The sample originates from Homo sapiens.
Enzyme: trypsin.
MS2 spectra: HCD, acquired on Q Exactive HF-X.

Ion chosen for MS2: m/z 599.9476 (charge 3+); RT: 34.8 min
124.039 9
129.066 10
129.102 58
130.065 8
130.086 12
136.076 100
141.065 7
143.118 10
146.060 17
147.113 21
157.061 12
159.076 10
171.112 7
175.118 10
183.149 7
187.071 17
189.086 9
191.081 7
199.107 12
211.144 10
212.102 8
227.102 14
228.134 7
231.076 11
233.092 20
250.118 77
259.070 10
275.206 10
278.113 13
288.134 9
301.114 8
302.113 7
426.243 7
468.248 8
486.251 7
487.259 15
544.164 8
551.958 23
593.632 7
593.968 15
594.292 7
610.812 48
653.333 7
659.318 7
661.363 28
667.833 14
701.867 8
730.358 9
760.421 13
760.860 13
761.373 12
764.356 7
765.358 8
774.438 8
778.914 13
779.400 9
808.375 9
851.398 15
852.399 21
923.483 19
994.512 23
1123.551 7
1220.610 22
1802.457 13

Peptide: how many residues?
15 amino acid residues.

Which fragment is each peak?
- imm. Y, 136.076
- a2, 250.118
- y1-H2O, 129.102
- y10++, 610.812
- y8, 994.512
- y10, 1220.610
- y1, 147.113
- y7, 923.483
- internal GE, 187.071
- internal PE, 227.102
- y11++, 667.833
- y13++, 760.860
- y6, 760.421
- b2, 278.113
- y1-NH3, 130.086
- internal PE-CO, 199.107
- internal GE-CO, 159.076
- y2, 275.206
- internal GEN, 301.114
- internal NP, 212.102
- y9, 1123.551
- y11-NH3++, 659.318

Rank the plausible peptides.
NYGENPEAYNEELKK (prob. 99%)

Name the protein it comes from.
Tyrosine-protein phosphatase non-receptor type 23 (PTPN23, Q9H3S7), residues 33 to 47.

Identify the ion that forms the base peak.
mz=136.076; ion=imm. Y; description=the immonium ion of tyrosine